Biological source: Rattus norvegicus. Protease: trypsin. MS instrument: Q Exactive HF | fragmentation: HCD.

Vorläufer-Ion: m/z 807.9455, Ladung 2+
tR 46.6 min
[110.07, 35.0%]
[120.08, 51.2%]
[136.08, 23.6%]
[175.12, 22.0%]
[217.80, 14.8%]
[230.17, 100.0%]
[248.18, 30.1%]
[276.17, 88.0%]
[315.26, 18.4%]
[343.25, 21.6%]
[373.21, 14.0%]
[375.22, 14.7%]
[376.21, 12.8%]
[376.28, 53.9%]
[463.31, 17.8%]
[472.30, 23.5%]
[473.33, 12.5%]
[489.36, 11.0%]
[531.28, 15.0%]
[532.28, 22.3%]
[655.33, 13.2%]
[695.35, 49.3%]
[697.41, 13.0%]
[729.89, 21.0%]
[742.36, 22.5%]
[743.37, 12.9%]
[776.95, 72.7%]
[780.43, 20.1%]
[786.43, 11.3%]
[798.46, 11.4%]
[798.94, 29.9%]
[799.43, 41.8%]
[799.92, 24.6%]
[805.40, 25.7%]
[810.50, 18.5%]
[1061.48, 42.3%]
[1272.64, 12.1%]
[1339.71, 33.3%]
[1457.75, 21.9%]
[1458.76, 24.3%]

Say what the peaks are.
376.28 y1 +K(tmt)
463.31 y2 +S
697.41 y4 +SF
810.50 y5 +L
1272.64 y9
343.25 b1 +(tmt)-I
472.30 b2 +E
805.40 b5 +MSD
315.26 a1
798.94 precursor-H2O^2+
799.43 precursor-NH3^2+
120.08 imm. F
230.17 tag ion

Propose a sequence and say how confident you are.
(tmt)-IEMSDLSFSK(tmt)
Confidence: 99%

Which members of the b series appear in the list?
b1, b2 and b5.

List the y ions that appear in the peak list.
y1, y2, y4, y5 and y9.

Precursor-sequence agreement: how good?
A theoretical m/z of 807.9443 puts the error at +1.5 ppm.

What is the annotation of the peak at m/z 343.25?
What appears at m/z 343.25 is b1, namely the first residue (I), charge 1+.